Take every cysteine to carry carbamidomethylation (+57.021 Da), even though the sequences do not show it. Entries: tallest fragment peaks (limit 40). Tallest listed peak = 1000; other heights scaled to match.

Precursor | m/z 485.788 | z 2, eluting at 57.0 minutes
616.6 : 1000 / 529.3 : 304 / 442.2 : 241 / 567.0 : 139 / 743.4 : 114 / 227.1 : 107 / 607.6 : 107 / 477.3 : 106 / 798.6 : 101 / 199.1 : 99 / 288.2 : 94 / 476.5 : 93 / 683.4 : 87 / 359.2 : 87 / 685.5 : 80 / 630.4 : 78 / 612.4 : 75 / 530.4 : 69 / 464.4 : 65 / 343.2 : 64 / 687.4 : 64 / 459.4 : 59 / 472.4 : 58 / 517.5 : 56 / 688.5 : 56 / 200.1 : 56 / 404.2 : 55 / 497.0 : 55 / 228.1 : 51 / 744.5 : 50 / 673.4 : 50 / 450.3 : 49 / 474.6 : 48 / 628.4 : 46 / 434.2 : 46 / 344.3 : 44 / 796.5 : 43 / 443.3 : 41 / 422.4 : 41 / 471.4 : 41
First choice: [Carbamyl]-ELGVGLALR
ID confidence: probable, 90%
Chemical formula: C42H75N13O13
Intensity explained: 34%
Cleavages seen: 8 of 8
Source protein: Fatty acid-binding protein 5 (Fabp5, Q05816)
Position in protein: 25-33
Protein's organism: Mus musculus
Measured neutral mass: 969.561 Da
Order not fixed by the main ion series: none
Ions assigned:
y2 288.2
b3 343.2
y3 359.2
b4 442.2
b4 M+1 443.3
y4 472.4
y5 529.3
y5 M+1 530.4
b6 612.4
y6 628.4
b7 683.4
y7 685.5
b8 796.5
y8 798.6

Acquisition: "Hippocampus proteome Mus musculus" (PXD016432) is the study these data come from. The sample was sourced from Mus musculus. enzyme=trypsin. Fragmentation by CID; spectra measured on Orbitrap Fusion ETD. Low-resolution MS/MS; allow 0.5 m/z on fragment masses.